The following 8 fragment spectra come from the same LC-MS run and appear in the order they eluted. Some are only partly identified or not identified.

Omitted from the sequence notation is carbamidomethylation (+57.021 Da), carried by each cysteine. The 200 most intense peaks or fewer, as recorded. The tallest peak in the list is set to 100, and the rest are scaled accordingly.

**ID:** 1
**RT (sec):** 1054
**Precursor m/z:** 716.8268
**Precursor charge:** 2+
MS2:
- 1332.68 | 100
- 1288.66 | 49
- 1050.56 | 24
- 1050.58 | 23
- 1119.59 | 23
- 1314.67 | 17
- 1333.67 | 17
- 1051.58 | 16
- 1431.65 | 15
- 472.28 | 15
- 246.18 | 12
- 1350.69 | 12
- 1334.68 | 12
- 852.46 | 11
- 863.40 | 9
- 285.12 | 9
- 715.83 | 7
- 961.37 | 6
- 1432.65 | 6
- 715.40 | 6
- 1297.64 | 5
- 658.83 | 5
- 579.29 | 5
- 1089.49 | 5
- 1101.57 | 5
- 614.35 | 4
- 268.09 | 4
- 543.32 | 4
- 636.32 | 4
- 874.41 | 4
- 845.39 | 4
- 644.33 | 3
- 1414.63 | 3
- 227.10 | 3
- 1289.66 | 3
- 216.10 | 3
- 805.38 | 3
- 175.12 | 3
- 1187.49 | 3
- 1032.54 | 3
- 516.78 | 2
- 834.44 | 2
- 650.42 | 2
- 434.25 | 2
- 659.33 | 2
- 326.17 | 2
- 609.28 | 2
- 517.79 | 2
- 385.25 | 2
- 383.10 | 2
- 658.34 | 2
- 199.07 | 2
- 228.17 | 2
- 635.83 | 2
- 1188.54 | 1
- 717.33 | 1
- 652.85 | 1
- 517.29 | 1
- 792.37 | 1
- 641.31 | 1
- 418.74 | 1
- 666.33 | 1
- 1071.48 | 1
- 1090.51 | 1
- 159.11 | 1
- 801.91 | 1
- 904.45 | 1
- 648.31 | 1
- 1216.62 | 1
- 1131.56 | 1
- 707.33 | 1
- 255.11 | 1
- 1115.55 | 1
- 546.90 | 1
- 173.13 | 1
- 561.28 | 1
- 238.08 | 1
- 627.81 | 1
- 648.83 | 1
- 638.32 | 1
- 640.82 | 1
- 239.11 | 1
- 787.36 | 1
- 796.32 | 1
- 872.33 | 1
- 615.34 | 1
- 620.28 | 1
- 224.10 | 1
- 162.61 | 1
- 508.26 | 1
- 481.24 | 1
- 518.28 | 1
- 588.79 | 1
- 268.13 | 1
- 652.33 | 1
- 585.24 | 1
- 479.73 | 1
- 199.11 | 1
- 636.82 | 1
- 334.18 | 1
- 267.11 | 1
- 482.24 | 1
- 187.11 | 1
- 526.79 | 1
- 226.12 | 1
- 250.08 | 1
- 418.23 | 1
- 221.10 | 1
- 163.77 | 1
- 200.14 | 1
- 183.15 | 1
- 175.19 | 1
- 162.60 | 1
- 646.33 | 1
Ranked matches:
#1 SQS[Phospho]PTHTAAPEVK - very strong, 99%
Formula: C57H94N17O24P
Calculated monoisotopic mass: 1431.6395 Da
Order not fixed by the main ion series: S1-Q2, P4-T5, H6-T7, P10-E11, V12-K13
Ions assigned:
199.07: b2-NH3
216.10: b2
228.17: y2-H2O
246.18: y2
285.12: b3-H3PO4
326.17: internal-PEV
383.10: b3
418.23: y8-NH3 2+
472.28: y4
516.78: y10-H2O 2+
517.29: y10-H2O 2+ isotope
543.32: y5
579.29: internal-PTHTAA
585.24: b11-H2O 2+
609.28: y11 2+
614.35: y6
620.28: b6-H3PO4
792.37: b8-H3PO4
834.44: y8-H2O
852.46: y8
863.40: b9-H3PO4
872.33: b8-H2O
961.37: b9
1032.54: y10-H2O
1050.56: y10
1089.49: b11-H3PO4
1119.59: y11-H3PO4
1187.49: b11
1188.54: b12-H3PO4
1432.65: parent

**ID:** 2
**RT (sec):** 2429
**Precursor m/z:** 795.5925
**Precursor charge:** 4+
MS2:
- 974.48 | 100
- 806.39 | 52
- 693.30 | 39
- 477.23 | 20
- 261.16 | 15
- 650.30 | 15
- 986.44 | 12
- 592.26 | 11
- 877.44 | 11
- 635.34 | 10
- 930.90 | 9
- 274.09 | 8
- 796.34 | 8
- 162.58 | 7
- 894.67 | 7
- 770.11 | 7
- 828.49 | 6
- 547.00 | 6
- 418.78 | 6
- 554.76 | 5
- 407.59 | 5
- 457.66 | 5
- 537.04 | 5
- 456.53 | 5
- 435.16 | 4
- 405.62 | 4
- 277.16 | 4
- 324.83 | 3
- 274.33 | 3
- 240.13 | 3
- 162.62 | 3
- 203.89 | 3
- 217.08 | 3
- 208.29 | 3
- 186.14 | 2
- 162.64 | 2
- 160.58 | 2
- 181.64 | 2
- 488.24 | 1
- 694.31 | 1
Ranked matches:
#1 TKEYISNDAAQS[Phospho]DDDEKSQPALTDTDGGK - weak, 40%
#2 TKEYISNDAAQSDDDEKS[Phospho]QPALTDTDGGK - weak, 40%
#3 TKEYIS[Phospho]NDAAQSDDDEKSQPALTDTDGGK - very weak, 10%
From protein: WD repeat-containing protein 44 (LOC113076767, A0A6P6N7Q6)
Ions assigned (first sequence):
217.08: internal-TD
261.16: y3
277.16: internal-YI
477.23: y5
592.26: y6
635.34: b5
693.30: y7
694.31: y7 isotope
806.39: y8
877.44: y9
930.90: y18-H3PO4 2+
974.48: y10

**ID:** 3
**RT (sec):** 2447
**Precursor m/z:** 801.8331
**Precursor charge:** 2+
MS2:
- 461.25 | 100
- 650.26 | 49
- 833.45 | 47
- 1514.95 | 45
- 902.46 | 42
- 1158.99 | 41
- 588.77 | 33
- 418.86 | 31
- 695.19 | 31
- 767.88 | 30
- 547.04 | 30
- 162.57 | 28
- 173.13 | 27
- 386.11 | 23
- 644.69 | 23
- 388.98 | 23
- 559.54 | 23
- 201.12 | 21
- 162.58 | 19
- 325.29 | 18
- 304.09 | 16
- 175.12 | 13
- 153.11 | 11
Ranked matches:
#1 DGMANNS[Phospho]TASISQAR - moderate, 75%
#2 DGMANNST[Phospho]ASISQAR - very weak, 10%
#3 DGMANNSTAS[Phospho]ISQAR - very weak, 5%
Ions assigned (first sequence):
175.12: y1
304.09: b3
461.25: y4
833.45: y8
902.46: y9-H3PO4

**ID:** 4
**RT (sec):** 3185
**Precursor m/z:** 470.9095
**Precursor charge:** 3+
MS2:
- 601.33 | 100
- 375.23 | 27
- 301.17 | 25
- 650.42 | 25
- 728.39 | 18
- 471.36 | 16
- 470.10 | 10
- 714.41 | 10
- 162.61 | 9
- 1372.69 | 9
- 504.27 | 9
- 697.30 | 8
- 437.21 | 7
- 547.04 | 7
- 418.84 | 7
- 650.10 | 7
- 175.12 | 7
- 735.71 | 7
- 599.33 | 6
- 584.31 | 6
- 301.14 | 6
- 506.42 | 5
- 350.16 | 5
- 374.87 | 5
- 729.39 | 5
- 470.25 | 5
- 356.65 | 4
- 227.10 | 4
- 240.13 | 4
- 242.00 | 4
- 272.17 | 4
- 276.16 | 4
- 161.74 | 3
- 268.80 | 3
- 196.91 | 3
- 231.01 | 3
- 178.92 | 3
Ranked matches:
#1 KS[Phospho]SWKIPEVTR - weak, 60%
#2 KSS[Phospho]WKIPEVTR - weak, 40%
Ions assigned (first sequence):
175.12: y1
276.16: y2
301.17: y5 2+
375.23: y3
504.27: y4
584.31: y5-NH3
599.33: b5-H3PO4
601.33: y5
697.30: b5
714.41: y6

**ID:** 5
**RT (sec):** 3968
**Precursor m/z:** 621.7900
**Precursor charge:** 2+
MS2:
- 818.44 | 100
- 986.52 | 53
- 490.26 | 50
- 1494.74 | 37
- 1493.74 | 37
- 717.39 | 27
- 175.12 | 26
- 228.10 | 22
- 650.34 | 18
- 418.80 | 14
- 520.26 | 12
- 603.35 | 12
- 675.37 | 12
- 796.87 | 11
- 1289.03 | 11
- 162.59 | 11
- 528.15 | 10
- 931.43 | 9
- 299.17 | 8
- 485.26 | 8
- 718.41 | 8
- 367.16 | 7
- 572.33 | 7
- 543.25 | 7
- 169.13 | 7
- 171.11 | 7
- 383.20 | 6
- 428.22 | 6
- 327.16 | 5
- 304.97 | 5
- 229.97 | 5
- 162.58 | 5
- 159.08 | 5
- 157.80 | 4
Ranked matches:
#1 SAS[Phospho]VTNLSLDR - very strong, 98%
Formula: C47H84N15O22P
Calculated monoisotopic mass: 1241.5653 Da
Order not fixed by the main ion series: S1-A2, S3-V4, S8-D10
Ions assigned:
159.08: b2
175.12: y1
228.10: b3-H3PO4
327.16: b4-H3PO4
490.26: y4
603.35: y5
717.39: y6
818.44: y7
986.52: y9-H3PO4

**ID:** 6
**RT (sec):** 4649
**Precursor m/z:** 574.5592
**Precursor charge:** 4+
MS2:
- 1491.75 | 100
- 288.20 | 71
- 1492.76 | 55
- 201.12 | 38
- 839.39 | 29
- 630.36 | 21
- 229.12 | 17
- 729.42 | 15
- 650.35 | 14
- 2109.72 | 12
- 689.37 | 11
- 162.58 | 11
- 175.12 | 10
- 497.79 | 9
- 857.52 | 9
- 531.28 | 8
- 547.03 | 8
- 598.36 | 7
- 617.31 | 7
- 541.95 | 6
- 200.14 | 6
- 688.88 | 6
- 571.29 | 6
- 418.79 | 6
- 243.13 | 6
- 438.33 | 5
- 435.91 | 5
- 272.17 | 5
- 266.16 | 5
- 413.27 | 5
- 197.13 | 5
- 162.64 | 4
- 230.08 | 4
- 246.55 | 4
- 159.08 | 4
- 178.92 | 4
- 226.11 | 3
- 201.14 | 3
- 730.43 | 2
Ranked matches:
#1 MKDLELENQSLHKVVQDLR - strong, 90%
Formula: C98H167N29O32S
Calculated monoisotopic mass: 2294.2053 Da
From protein: Uncharacterized protein LOC113120571 isoform X1 (LOC113120571, A0A6P6RLE0)
Order not fixed by the main ion series: M1-E5, L6-L11, Q16-D17
Ions assigned:
175.12: y1
288.20: y2
497.79: y8 2+
531.28: y4
617.31: b5
630.36: y5
729.42: y6
857.52: y7

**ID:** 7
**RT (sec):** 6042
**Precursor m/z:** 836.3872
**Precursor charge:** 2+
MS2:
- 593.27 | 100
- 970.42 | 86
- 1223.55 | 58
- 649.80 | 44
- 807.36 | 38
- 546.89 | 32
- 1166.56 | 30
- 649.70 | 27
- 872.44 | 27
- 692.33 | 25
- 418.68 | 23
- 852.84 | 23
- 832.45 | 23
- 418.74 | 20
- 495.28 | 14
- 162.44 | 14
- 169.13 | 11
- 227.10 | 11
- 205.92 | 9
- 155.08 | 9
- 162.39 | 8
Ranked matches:
#1 GIYDGPVYDVPAT[Phospho]PK - strong, 90%
Formula: C74H111N16O26P
Calculated monoisotopic mass: 1670.7593 Da
From protein: Dihydropyrimidinase-related protein 1 (LOC113105998, A0A6P6PNQ9)
Order not fixed by the main ion series: G1-V7, P11-K15
Ions assigned:
155.08: internal-GP
593.27: y5
692.33: y6
807.36: y7
970.42: y8

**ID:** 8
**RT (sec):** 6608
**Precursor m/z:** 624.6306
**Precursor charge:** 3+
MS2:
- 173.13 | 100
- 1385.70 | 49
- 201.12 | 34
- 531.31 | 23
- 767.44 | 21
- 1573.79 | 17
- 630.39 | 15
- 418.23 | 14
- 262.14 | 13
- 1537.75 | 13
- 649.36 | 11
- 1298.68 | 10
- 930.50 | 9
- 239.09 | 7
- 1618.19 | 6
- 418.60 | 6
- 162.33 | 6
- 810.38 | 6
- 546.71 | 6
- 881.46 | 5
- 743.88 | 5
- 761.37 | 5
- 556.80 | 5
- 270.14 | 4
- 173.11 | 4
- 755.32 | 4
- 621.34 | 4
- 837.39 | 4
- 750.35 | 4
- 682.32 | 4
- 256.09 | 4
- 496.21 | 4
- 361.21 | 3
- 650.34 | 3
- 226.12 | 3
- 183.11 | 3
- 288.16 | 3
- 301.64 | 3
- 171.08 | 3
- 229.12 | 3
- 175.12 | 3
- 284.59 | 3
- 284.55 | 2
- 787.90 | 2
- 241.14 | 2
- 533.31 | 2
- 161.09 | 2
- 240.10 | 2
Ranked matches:
#1 SLSTSGES[Phospho]LYHVLGVDK - strong, 95%
Formula: C78H127N20O31P
Calculated monoisotopic mass: 1870.8714 Da
Order not fixed by the main ion series: S1-L2, T4-L9, D16-K17
Ions assigned:
173.13: a2
183.11: b2-H2O
201.12: b2
262.14: y2
270.14: b3-H2O
288.16: b3
361.21: y3
418.23: y4
531.31: y5
556.80: y10-H3PO4 2+
621.34: y11-H3PO4 2+
630.39: y6
743.88: y14-H3PO4 2+
767.44: y7
930.50: y8
1298.68: y12-H3PO4
1385.70: y13-H3PO4
1573.79: y15-H3PO4

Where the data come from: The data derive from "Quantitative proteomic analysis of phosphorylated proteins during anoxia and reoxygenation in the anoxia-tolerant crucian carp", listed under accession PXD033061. The origin of the sample is Carassius carassius. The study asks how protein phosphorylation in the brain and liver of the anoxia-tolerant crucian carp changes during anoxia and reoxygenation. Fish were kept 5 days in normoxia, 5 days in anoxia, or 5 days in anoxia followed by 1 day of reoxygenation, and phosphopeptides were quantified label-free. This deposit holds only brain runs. Sample conditions: material: brain; extract: phosphopeptides (TiO2 enrichment). The protease used was trypsin. Spectra were acquired on Q Exactive.